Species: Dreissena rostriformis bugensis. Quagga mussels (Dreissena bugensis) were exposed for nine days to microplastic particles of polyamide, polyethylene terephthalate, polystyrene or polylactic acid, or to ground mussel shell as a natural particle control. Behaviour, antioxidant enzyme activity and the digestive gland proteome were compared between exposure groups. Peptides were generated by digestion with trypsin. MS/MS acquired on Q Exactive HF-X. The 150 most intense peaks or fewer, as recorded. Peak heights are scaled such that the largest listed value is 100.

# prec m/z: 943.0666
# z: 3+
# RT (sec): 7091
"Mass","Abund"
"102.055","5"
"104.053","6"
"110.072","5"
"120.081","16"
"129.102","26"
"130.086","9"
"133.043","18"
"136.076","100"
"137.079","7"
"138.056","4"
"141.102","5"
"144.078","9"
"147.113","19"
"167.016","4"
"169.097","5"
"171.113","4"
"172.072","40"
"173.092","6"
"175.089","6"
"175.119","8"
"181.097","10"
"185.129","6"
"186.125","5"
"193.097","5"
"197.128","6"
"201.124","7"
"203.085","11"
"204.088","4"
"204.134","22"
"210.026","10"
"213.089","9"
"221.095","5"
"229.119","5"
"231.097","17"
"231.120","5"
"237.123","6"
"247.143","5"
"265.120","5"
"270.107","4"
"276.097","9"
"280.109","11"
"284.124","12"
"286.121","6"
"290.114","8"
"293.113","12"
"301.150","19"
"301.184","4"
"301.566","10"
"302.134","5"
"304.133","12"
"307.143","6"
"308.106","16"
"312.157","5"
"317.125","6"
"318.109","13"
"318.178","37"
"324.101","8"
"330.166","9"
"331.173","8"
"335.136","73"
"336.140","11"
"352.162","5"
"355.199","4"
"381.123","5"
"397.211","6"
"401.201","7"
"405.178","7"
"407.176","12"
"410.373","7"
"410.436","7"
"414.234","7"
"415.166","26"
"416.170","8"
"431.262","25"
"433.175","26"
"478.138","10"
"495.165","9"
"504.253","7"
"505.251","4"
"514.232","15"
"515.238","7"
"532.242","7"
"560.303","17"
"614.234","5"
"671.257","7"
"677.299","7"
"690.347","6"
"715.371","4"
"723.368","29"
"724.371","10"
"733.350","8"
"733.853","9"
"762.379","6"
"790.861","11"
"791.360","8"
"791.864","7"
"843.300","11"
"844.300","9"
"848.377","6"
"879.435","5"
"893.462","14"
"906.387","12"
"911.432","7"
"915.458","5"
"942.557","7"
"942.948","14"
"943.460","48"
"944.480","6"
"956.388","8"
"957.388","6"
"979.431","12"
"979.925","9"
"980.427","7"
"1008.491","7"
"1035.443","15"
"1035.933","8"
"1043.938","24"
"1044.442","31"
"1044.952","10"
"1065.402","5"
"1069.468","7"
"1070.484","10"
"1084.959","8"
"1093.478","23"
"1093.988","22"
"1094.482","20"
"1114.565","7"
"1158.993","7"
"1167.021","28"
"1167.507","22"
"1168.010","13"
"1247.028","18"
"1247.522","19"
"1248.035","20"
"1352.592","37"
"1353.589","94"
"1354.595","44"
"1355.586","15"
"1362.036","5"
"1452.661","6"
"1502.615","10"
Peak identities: 147.11 [y1], 204.13 [y2], 318.18 [y3], 431.26 [y4], 560.30 [y5], 723.37 [y6], 893.46 [y8], 1008.49 [y9], 733.35 [y13²⁺], 790.86 [y14²⁺], 848.38 [y15²⁺], 979.43 [y17²⁺], 1043.94 [y18²⁺], 1093.48 [y19²⁺], 1167.02 [y20²⁺], 1247.03 [y21²⁺], 172.07 [b2], 335.14 [b3], 495.17 [b4], 129.10 [y1-H2O], 130.09 [y1-NH3], 186.13 [y2-H2O], 301.15 [y3-NH3], 414.23 [y4-NH3], 1035.44 [y18-NH3²⁺], 1084.96 [y19-NH3²⁺], 317.13 [b3-H2O], 318.11 [b3-NH3], 478.14 [b4-NH3], 144.08 [a2], 307.14 [a3], 171.11 [internal-AV], 201.12 [internal-VE-CO], 229.12 [internal-VE], 247.14 [internal-FV], 265.12 [internal-YE-CO], 293.11 [internal-YE], 308.11 [internal-C(+57.02)F], 324.10 [internal-YC(+57.02)], 381.12 [internal-GYC(+57.02)], 407.18 [internal-C(+57.02)FV], 102.06 [immonium E], 120.08 [immonium F], 133.04 [immonium C(cam)], 136.08 [immonium Y], 137.08 [immonium Y isotope], 336.14 [b3 isotope], 724.37 [y6 isotope], 733.85 [y13²⁺ isotope], 791.36 [y14²⁺ isotope], 791.86 [y14²⁺ 2nd isotope], 979.93 [y17²⁺ isotope], 980.43 [y17²⁺ 2nd isotope], 1044.44 [y18²⁺ isotope], 1044.95 [y18²⁺ 2nd isotope], 1093.99 [y19²⁺ isotope], 1094.48 [y19²⁺ 2nd isotope], 1247.52 [y21²⁺ isotope]
Proposed peptides:
1) NGYC(+57.02)FVEFDDDRDADDAVYELNGK (99%)
Modified residues: carbamidomethylation on C4
Chemical formula: C121H171N31O46S
Calculated mass: 2826.1715 Da
Precursor error: +2.3 ppm
Explained intensity: 52%
Bond coverage: 17 of 23
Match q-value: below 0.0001
Observed mass: 2826.178 Da
Residues the ladder does not order: N1-G2, F8-D9, R12-D15, A17-V18